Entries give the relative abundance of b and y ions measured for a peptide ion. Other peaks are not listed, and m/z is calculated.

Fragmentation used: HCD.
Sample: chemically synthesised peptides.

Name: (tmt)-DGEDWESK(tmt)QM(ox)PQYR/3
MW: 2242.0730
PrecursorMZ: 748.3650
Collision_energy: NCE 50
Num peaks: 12
175.119 51 y(1)
338.182 12 y(2)
345.197 34 b(1)
402.219 14 b(2)
466.241 3 y(3)
531.261 26 b(3)
563.294 26 y(4)
646.288 100 b(4)
703.354 4 b(8)^2
832.367 14 b(5)
961.410 12 b(6)
1048.442 6 b(7)

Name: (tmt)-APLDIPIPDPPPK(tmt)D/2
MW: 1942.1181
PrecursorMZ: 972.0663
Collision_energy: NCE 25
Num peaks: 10
301.207 6 b(1)
626.371 17 b(4)
685.408 3 y(4)
739.455 17 b(5)
782.461 100 y(5)
821.966 3 y(13)^2
949.592 8 b(7)
994.541 6 y(7)
1161.672 50 b(9)
1204.677 6 y(9)

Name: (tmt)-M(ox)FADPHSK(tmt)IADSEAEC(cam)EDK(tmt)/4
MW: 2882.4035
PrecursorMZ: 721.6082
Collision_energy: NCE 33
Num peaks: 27
376.276 22 y(1)
377.206 3 b(1)
390.692 12 y(4)^2
463.585 2 b(8)^3
472.729 3 b(6)^2
491.303 30 y(2)
501.279 2 b(9)^3
563.301 3 b(11)^3
620.345 28 y(3)
635.326 8 b(13)^3
659.005 8 b(14)^3
693.014 6 y(14)^3
702.019 14 b(15)^3
710.338 97 b(4)
725.365 100 y(15)^3
755.362 5 b(16)^3
780.376 28 y(4)
798.377 2 b(17)^3
844.448 5 b(11)^2
909.419 11 y(5)
926.972 3 y(12)^2
952.485 6 b(13)^2
970.488 9 y(13)^2
980.456 8 y(6)
988.003 6 b(14)^2
1052.525 6 b(15)^2
1196.530 3 y(8)

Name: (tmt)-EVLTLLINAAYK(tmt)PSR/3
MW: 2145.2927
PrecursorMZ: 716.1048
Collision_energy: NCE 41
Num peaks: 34
175.119 21 y(1)
262.151 2 y(2)
358.734 4 y(4)^2
359.213 77 b(1)
440.266 5 y(5)^2
458.281 48 b(2)
475.785 6 y(6)^2
511.303 10 y(7)^2
568.325 13 y(8)^2
571.365 49 b(3)
624.867 12 y(9)^2
672.413 100 b(4)
681.409 8 y(10)^2
737.951 4 y(11)^2
785.497 94 b(5)
788.475 7 y(12)^2
845.017 8 y(13)^2
879.525 19 y(5)
894.555 8 b(12)^2
898.581 55 b(6)
950.562 28 y(6)
986.598 8 b(14)^2
1011.665 9 b(7)
1021.599 25 y(7)
1125.708 4 b(8)
1135.642 52 y(8)
1196.745 3 b(9)
1248.726 28 y(9)
1267.782 3 b(10)
1361.810 18 y(10)
1430.846 1 b(11)
1474.894 6 y(11)
1575.942 7 y(12)
1689.026 3 y(13)

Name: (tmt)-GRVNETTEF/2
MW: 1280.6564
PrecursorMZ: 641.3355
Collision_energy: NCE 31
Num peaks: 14
166.086 9 y(1)
295.129 3 y(2)
328.706 4 b(4)^2
393.227 14 b(5)^2
396.177 2 y(3)
443.293 2 b(2)
443.751 12 b(6)^2
494.275 18 b(7)^2
558.796 100 b(8)^2
656.404 2 b(4)
785.447 6 b(5)
886.494 5 b(6)
987.542 6 b(7)
1116.585 7 b(8)

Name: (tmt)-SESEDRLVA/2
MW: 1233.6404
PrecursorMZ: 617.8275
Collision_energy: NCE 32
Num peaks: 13
189.123 13 y(2)
317.202 13 b(1)
446.245 24 b(2)
458.309 68 y(4)
467.227 81 b(6)^2
523.769 33 b(7)^2
533.277 10 b(3)
573.304 100 b(8)^2
662.319 60 b(4)
702.378 3 y(6)
777.346 53 b(5)
789.410 18 y(7)
918.453 11 y(8)

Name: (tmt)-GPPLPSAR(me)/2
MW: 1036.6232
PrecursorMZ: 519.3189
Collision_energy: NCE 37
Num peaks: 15
189.135 100 y(1)
260.172 6 y(2)
287.192 65 b(1)
327.700 2 y(6)^2
347.204 2 y(3)
376.227 17 y(7)^2
384.244 18 b(2)
444.257 19 y(4)
481.297 3 b(3)
557.341 2 y(5)
594.381 63 b(4)
654.393 13 y(6)
751.446 23 y(7)
778.466 14 b(6)
849.503 10 b(7)

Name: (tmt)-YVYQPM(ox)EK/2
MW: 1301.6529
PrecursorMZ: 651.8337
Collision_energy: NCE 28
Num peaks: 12
147.113 14 y(1)
276.155 14 y(2)
393.234 8 b(1)
423.191 2 y(3)
492.302 15 b(2)
520.244 59 y(4)
655.365 23 b(3)
783.424 100 b(4)
811.365 5 y(6)
910.434 5 y(7)
1027.512 8 b(6)
1156.555 7 b(7)

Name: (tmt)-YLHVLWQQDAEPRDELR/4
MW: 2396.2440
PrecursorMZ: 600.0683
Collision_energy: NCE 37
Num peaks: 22
175.119 23 y(1)
288.203 32 y(2)
322.192 58 b(3)^2
371.726 12 b(4)^2
393.234 62 b(1)
417.246 13 y(3)
493.257 21 y(8)^2
506.318 100 b(2)
521.308 1 b(6)^2
532.273 6 y(4)
550.770 3 y(9)^2
585.337 1 b(7)^2
614.799 4 y(10)^2
643.377 55 b(3)
678.829 7 y(11)^2
742.445 10 b(4)
771.868 11 y(12)^2
785.426 5 y(6)
828.410 7 y(13)^2
855.529 5 b(5)
877.945 1 y(14)^2
985.506 2 y(8)

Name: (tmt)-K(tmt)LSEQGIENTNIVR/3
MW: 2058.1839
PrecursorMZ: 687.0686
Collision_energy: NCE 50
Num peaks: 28
175.119 99 y(1)
274.187 18 y(2)
294.218 30 b(1)^2
350.760 18 b(2)^2
387.271 11 y(3)
394.276 26 b(3)^2
458.797 45 b(4)^2
501.314 12 y(4)
522.826 51 b(5)^2
551.337 100 b(6)^2
587.428 29 b(1)
607.879 16 b(7)^2
672.400 17 b(8)^2
700.512 8 b(2)
716.405 18 y(6)
729.422 6 b(9)^2
787.544 7 b(3)
845.448 12 y(7)
916.587 16 b(4)
958.532 4 y(8)
1015.553 10 y(9)
1044.645 8 b(5)
1101.667 13 b(6)
1143.612 5 y(10)
1214.751 2 b(7)
1272.654 2 y(11)
1359.686 3 y(12)
1472.770 2 y(13)

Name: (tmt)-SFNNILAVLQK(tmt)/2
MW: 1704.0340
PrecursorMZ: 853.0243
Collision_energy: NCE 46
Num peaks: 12
317.202 50 b(1)
376.276 35 y(1)
464.271 24 b(2)
504.334 20 y(2)
578.314 47 b(3)
617.418 19 y(3)
692.357 100 b(4)
716.487 7 y(4)
805.441 43 b(5)
918.525 26 b(6)
989.562 15 b(7)
1088.630 2 b(8)

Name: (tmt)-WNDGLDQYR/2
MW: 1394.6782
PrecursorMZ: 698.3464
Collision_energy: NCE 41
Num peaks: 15
175.119 83 y(1)
338.182 16 y(2)
416.250 22 b(1)
466.241 100 y(3)
530.292 17 b(2)
581.268 6 y(4)
645.319 55 b(3)
694.352 4 y(5)
702.341 55 b(4)
751.373 82 y(6)
815.425 13 b(5)
866.400 6 y(7)
930.452 39 b(6)
980.443 8 y(8)
1058.510 4 b(7)

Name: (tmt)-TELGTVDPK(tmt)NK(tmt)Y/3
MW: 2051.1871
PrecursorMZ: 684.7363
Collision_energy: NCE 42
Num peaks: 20
331.218 19 b(1)
460.260 52 b(2)
505.824 3 y(4)^2
539.339 10 y(2)
554.350 100 y(5)^2
573.345 18 b(3)
611.863 1 y(6)^2
630.366 20 b(4)
653.382 16 y(3)
700.414 2 b(9)^2
731.414 19 b(5)
740.432 1 y(9)^2
757.435 1 b(10)^2
796.974 1 y(10)^2
830.482 7 b(6)
861.496 1 y(11)^2
945.509 48 b(7)
1010.640 1 y(4)
1107.693 9 y(5)
1222.720 1 y(6)

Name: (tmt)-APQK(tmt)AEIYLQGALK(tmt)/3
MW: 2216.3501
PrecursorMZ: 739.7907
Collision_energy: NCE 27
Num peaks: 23
301.207 35 b(1)
373.242 2 y(5)^2
376.276 39 y(1)
429.784 3 y(6)^2
442.292 7 b(4)^2
477.810 6 b(5)^2
489.360 24 y(2)
511.316 3 y(7)^2
542.332 42 b(6)^2
560.397 13 y(3)
598.874 55 b(7)^2
617.418 68 y(4)
680.405 76 b(8)^2
736.948 100 b(9)^2
745.477 47 y(5)
800.977 74 b(10)^2
829.488 24 b(11)^2
858.561 19 y(6)
865.006 26 b(12)^2
921.548 16 b(13)^2
959.082 37 y(13)^2
1021.624 16 y(7)
1134.708 6 y(8)